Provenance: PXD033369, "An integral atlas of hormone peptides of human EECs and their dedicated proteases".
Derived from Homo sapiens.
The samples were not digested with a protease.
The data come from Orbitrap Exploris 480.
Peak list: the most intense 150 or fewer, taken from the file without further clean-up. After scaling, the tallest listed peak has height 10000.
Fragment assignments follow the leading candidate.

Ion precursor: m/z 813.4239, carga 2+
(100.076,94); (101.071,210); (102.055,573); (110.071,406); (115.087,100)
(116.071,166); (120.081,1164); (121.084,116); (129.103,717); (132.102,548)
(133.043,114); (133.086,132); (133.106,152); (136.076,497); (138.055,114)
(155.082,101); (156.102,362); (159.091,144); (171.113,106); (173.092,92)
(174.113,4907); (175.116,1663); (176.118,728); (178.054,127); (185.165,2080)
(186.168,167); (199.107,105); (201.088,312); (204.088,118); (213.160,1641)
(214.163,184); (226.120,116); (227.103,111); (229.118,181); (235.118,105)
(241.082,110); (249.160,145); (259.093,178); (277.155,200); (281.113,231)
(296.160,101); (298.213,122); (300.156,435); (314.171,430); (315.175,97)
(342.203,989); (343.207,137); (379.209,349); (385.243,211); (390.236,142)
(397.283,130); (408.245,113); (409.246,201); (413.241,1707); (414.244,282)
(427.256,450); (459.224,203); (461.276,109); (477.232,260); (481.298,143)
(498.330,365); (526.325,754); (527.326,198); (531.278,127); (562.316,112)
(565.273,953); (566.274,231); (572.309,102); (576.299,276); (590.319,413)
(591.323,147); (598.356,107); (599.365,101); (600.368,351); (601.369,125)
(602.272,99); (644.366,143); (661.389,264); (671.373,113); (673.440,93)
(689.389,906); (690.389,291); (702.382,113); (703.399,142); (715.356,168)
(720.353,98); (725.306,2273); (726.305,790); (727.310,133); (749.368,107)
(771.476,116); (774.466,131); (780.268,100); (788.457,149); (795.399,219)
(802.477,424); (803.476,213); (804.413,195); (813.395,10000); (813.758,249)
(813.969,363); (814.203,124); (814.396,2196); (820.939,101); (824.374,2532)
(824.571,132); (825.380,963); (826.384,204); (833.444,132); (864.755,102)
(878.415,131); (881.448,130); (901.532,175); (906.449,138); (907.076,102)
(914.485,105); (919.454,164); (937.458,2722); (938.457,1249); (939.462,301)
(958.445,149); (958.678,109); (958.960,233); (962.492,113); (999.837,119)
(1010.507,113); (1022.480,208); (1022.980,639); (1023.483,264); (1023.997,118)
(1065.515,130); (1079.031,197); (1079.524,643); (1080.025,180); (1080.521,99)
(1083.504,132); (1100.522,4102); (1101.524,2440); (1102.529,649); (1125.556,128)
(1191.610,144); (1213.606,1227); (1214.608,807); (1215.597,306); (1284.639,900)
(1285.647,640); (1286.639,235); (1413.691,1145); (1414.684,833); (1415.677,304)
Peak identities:
y3 379.209
y5 565.273
y6 725.306
y7 824.374
y8 937.458
y9 1100.522
y10 1213.606
y11 1284.639
y12 1413.691
b2 213.160
b3 342.203
b4 413.241
b5 526.325
b6 689.389
b7 802.477
y8-H2O 919.454
y9-NH3 1083.504
b6-H2O 671.373
a2 185.165
a4 385.243
a5 498.330
a6 661.389
prec-H2O++ 804.413
internal EA-CO 173.092
internal EA 201.088
internal VE 229.118
internal LY-CO 249.160
internal LY 277.155
internal EAL-H2O 296.160
internal VEA 300.156
internal EAL 314.171
internal ALYL 461.276
imm. E 102.055
imm. F 120.081
imm. C(cam) 133.043
imm. Y 136.076
imm. F M+1 121.084
a2 M+1 186.168
b2 M+1 214.163
internal EAL M+1 315.175
b3 M+1 343.207
b4 M+1 414.244
b5 M+1 527.326
y5 M+1 566.274
b6 M+1 690.389
y6 M+1 726.305
y6 M+2 727.310
b7 M+1 803.476
y7 M+1 825.380
y7 M+2 826.384
y8 M+1 938.457
y8 M+2 939.462
y9 M+1 1101.524
y9 M+2 1102.529
y10 M+1 1214.608
y11 M+1 1285.647
y11 M+2 1286.639
y12 M+1 1414.684
y12 M+2 1415.677
Rank 1: LVEALYLVC[+57.0215]GERGF [0.99]
Elemental formula: C74H116N18O21S; Error: +3.0 ppm; Matched intensity: 54%; Bond coverage: 9 of 13